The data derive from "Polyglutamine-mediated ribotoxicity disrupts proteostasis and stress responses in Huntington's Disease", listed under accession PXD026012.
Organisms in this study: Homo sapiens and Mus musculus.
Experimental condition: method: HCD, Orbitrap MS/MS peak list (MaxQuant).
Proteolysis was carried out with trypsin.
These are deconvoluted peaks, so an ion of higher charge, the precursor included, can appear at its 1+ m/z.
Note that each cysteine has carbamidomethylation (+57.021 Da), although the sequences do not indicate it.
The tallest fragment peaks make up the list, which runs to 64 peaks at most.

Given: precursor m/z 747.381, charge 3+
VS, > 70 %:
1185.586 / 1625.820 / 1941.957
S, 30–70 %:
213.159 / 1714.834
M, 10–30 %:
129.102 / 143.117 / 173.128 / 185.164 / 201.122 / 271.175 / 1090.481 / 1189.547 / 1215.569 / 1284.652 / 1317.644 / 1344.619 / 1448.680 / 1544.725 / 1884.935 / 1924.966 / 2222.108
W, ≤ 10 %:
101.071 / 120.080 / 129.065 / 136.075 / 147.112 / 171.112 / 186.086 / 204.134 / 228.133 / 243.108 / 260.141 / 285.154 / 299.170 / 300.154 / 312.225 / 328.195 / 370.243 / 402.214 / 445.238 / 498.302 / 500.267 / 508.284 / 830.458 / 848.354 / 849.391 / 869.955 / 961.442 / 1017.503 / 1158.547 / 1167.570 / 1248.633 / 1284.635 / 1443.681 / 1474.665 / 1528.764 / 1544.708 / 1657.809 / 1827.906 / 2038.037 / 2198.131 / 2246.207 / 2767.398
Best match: no confident match
Precursor neutral mass: 2239.121 Da